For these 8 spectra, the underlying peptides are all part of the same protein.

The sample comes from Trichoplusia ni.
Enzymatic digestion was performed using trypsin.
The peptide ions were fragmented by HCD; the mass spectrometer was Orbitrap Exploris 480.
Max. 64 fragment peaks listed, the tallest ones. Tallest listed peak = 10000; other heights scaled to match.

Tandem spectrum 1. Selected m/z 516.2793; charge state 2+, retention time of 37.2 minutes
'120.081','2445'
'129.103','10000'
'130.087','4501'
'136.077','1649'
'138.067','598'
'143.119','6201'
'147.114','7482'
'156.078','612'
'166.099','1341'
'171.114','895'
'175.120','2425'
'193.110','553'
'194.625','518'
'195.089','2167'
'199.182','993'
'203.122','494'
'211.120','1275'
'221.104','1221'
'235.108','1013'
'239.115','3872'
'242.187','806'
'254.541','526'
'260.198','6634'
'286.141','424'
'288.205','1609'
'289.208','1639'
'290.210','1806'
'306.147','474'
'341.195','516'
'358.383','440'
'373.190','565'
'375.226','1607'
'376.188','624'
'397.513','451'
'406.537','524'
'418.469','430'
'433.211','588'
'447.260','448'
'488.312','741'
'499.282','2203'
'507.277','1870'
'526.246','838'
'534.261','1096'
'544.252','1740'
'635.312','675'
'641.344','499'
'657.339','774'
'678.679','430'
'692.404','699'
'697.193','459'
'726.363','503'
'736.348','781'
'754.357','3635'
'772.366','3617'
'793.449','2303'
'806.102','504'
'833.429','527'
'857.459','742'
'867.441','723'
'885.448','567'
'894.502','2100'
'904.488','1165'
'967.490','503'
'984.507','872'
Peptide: HTTGFLDLK
Posterior probability: 99%
Labelled peaks: immonium F (120.081), y(1)-18 (129.103), y(1)-17 (130.087), y(1) (147.114), a(2) (211.120), b(2)-18 (221.104), b(2) (239.115), y(2)-18 (242.187), y(2) (260.198), TGF internal (306.147), y(3) (375.226), FLD internal (376.188), GFLD internal (433.211), y(4) (488.312), parent-18^2 (507.277), b(5)-18 (526.246), b(5) (544.252), b(6) (657.339), y(6) (692.404), b(7)-18 (754.357), b(7) (772.366), y(7) (793.449), a(8) (857.459), b(8)-18 (867.441), b(8) (885.448), y(8) (894.502)

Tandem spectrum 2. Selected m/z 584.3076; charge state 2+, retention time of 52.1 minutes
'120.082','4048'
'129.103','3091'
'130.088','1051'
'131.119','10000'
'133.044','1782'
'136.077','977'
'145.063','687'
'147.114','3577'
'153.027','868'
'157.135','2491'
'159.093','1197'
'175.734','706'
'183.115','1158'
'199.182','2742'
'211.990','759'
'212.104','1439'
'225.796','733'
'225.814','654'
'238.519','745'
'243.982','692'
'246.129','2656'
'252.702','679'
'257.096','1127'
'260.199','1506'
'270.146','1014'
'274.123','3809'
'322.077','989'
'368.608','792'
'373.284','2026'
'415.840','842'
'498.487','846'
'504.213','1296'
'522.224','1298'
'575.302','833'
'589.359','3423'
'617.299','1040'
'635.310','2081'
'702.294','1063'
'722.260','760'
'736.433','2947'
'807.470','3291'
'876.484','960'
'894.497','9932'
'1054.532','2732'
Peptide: LC(cam)SAFTDLLK
Posterior probability: 99%
Labelled peaks: immonium F (120.082), y(1)-18 (129.103), y(1)-17 (130.088), immonium C(cam) (133.044), y(1) (147.114), a(2) (246.129), y(2) (260.199), b(2) (274.123), y(3) (373.284), parent-18^2 (575.302), y(5) (589.359), y(6) (736.433), y(7) (807.470), y(8)-18 (876.484), y(8) (894.497), y(9) (1054.532)

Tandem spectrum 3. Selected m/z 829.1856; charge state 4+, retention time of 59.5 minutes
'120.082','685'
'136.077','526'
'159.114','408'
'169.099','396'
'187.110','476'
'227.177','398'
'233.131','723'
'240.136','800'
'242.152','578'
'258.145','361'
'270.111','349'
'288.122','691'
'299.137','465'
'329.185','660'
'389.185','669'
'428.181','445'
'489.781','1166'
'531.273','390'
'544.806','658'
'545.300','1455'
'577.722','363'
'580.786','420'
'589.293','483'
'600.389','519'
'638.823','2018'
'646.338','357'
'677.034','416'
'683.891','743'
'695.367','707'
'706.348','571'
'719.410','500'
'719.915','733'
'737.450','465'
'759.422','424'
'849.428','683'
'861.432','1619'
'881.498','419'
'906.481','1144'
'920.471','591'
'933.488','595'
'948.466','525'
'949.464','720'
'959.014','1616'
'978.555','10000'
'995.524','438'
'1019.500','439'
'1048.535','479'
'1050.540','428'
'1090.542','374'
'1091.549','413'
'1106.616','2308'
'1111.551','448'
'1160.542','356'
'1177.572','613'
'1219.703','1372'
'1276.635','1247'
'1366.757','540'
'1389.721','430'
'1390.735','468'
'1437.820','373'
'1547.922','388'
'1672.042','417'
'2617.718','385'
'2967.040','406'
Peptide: VSAASPGHAAAQLDLISASEAFLQPSGHVIAAAR
Posterior probability: 99%
Labelled peaks: immonium F (120.082), a(2) (159.114), b(2)-18 (169.099), b(2) (187.110), LI internal (227.177), b(3)-18 (240.136), QL internal (242.152), b(3) (258.145), ASE-18 internal (270.111), ASE internal (288.122), b(4) (329.185), y(10)^2 (489.781), y(11)-18^2 (544.806), y(11)-17^2 (545.300), y(6) (600.389), b(14)^2 (638.823), y(13)^2 (683.891), b(15)^2 (695.367), y(14)^2 (719.410), y(14)^2 13C (719.915), y(7) (737.450), b(10) (849.428), y(9) (881.498), y(18)^2 (906.481), b(11) (920.471), y(10) (978.555), b(12) (1048.535), y(11) (1106.616), y(12) (1219.703), b(14) (1276.635), y(13) (1366.757), b(15) (1389.721), b(15) 13C (1390.735), y(14) (1437.820)

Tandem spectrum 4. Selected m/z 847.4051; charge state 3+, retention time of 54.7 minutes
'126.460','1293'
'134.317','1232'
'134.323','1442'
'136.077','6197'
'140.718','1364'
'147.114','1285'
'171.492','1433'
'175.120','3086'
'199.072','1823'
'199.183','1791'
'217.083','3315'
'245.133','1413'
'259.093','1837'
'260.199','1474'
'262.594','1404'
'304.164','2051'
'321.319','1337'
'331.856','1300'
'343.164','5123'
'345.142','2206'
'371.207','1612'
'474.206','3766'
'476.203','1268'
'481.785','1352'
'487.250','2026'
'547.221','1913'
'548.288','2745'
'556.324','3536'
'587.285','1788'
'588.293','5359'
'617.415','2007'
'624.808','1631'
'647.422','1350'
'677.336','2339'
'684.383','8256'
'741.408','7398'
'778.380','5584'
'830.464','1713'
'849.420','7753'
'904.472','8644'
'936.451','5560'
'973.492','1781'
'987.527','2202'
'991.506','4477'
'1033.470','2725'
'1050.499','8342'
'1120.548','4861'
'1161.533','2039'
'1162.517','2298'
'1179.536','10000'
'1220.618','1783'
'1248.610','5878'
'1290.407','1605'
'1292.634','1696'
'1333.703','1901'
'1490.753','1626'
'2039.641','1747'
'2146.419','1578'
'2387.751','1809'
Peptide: RANTLQGYSEQIENSATEMLER
Posterior probability: 99%
Labelled peaks: immonium Y (136.077), y(1) (175.120), SE-18 internal (199.072), SE internal (217.083), ML internal (245.133), y(2) (304.164), SEQ internal (345.142), b(7)^2 (371.207), b(9)-18^2 (487.250), y(4) (548.288), b(5) (556.324), b(11)^2 (624.808), y(5) (677.336), b(6) (684.383), b(7) (741.408), y(6) (778.380), y(7) (849.420), b(8) (904.472), y(8) (936.451), b(9)-18 (973.492), b(9) (991.506), y(9)-17 (1033.470), y(9) (1050.499), b(10) (1120.548), y(10)-18 (1161.533), y(10)-17 (1162.517), y(10) (1179.536), a(11) (1220.618), b(11) (1248.610), y(11) (1292.634), b(13) (1490.753)

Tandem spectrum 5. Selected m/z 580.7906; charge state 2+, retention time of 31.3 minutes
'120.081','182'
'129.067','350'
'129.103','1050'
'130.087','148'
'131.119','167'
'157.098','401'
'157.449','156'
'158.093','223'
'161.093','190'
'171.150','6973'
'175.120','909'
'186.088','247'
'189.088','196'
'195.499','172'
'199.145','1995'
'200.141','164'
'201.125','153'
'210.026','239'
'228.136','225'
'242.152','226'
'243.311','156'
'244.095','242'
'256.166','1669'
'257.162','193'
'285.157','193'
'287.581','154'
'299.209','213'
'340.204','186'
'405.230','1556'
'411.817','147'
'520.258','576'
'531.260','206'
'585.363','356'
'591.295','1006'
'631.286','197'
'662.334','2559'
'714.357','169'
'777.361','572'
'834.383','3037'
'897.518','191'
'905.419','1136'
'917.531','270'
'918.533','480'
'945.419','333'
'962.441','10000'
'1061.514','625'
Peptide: VVGAGDAADMVR
Posterior probability: 99%
Labelled peaks: GA internal (129.067), VG-28 internal (129.103), VG internal (157.098), y(1)-17 (158.093), a(2) (171.150), y(1) (175.120), GAG internal (186.088), b(2) (199.145), VGA internal (228.136), AGD internal (244.095), b(3) (256.166), y(2)-17 (257.162), VGAG internal (285.157), y(3) (405.230), y(4) (520.258), y(11)^2 (531.260), y(5) (591.295), y(6) (662.334), y(7) (777.361), y(8) (834.383), y(9) (905.419), y(10)-17 (945.419), y(10) (962.441), y(11) (1061.514)

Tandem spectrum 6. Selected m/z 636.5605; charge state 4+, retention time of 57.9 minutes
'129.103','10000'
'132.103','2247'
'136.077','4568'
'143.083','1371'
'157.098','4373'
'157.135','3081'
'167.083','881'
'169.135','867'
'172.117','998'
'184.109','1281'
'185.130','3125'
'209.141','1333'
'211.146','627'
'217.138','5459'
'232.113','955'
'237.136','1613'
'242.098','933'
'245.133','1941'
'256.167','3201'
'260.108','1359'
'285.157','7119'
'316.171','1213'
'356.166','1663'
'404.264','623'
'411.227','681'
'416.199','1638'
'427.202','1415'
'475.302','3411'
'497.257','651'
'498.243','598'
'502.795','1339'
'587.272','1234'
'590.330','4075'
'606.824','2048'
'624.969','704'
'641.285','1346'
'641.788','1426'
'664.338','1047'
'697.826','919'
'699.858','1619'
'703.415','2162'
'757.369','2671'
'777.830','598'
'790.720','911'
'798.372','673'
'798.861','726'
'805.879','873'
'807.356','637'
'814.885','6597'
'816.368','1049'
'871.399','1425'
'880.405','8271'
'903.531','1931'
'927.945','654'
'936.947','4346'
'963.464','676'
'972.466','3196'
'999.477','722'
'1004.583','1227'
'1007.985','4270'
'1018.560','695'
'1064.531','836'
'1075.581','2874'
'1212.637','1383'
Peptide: GVQMIAALMDDADHGDSLLDATRK
Posterior probability: 99%
Labelled peaks: a(2) (129.103), AA internal (143.083), b(2) (157.098), IA-28 internal (157.135), IA internal (185.130), MI-28 internal (217.138), QM-28 internal (232.113), MI internal (245.133), IAA internal (256.167), QM internal (260.108), b(3) (285.157), MIA internal (316.171), y(3) (404.264), b(4) (416.199), y(4) (475.302), y(16)^3 (587.272), y(5) (590.330), y(11)^2 (606.824), y(17)^3 (624.969), y(12)^2 (664.338), y(13)^2 (699.858), y(6) (703.415), y(14)^2 (757.369), y(15)-18^2 (805.879), y(15)^2 (814.885), y(16)-18^2 (871.399), y(16)^2 (880.405), y(8) (903.531), y(17)-18^2 (927.945), y(17)^2 (936.947), y(18)-18^2 (963.464), y(18)^2 (972.466), y(19)-17^2 (999.477), y(19)^2 (1007.985), y(9) (1018.560), y(20)^2 (1064.531), y(10) (1075.581), y(11) (1212.637)

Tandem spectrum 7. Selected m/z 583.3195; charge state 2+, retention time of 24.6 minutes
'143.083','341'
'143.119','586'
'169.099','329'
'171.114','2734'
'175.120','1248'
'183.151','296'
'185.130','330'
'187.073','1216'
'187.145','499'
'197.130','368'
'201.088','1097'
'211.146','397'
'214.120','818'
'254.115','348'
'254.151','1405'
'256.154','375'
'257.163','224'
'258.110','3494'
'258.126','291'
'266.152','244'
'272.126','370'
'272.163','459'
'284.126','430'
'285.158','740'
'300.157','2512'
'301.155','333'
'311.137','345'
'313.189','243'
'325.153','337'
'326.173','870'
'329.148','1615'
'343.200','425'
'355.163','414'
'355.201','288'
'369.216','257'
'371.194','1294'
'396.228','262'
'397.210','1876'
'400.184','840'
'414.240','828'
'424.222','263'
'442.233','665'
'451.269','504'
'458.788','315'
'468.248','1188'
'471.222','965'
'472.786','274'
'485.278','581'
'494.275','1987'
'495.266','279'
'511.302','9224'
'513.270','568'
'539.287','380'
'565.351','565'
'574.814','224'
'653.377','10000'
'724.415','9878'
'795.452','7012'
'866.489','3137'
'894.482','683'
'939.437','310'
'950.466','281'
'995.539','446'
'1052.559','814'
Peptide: LGEAAAAAPPAAR
Posterior probability: 99%
Labelled peaks: AA internal (143.083), a(2) (143.119), AP internal (169.099), b(2) (171.114), y(1) (175.120), GE internal (187.073), EA internal (201.088), AAA internal (214.120), EAA-18 internal (254.115), GEA internal (258.110), APP internal (266.152), EAA internal (272.126), a(3) (272.163), AAAA internal (285.158), b(3) (300.157), GEAA internal (329.148), a(4) (343.200), b(4) (371.194), a(5) (414.240), b(5)-18 (424.222), b(5) (442.233), a(6) (485.278), y(5)-17 (494.275), y(5) (511.302), b(6) (513.270), parent-17^2 (574.814), y(7) (653.377), y(8) (724.415), y(9) (795.452), y(10) (866.489), y(11) (995.539), y(12) (1052.559)

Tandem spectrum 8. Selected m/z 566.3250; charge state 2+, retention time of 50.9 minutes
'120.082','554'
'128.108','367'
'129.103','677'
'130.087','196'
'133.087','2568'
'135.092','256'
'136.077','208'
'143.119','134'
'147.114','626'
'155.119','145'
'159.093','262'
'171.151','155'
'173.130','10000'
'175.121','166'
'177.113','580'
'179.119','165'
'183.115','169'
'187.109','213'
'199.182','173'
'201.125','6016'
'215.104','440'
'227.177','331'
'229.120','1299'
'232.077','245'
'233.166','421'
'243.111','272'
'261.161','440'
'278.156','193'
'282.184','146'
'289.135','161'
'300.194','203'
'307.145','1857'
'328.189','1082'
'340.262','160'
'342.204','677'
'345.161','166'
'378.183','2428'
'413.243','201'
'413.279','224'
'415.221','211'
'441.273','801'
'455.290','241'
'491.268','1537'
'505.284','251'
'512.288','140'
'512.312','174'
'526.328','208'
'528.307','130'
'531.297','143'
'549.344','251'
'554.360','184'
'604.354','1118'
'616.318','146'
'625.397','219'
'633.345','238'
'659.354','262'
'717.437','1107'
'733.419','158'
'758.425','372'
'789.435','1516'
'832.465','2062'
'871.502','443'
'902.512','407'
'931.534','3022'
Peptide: TVVDLLIAC(cam)K
Posterior probability: 99%
Labelled peaks: y(1)-18 (129.103), y(1)-17 (130.087), y(1) (147.114), a(2) (173.130), b(2)-18 (183.115), VD-28 internal (187.109), LL-28 internal (199.182), b(2) (201.125), VD internal (215.104), LL internal (227.177), DL internal (229.120), AC(cam) internal (232.077), b(3)-18 (282.184), y(2)-18 (289.135), b(3) (300.194), y(2) (307.145), VDL internal (328.189), LLI internal (340.262), DLL internal (342.204), IAC(cam) internal (345.161), y(3) (378.183), b(4) (415.221), VDLL internal (441.273), DLLI internal (455.290), y(4) (491.268), b(5) (528.307), y(5) (604.354), y(6) (717.437), y(7) (832.465), y(8) (931.534)

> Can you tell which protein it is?
Talin-1 isoform X1 (LOC113499982, A0A7E5W6Y1).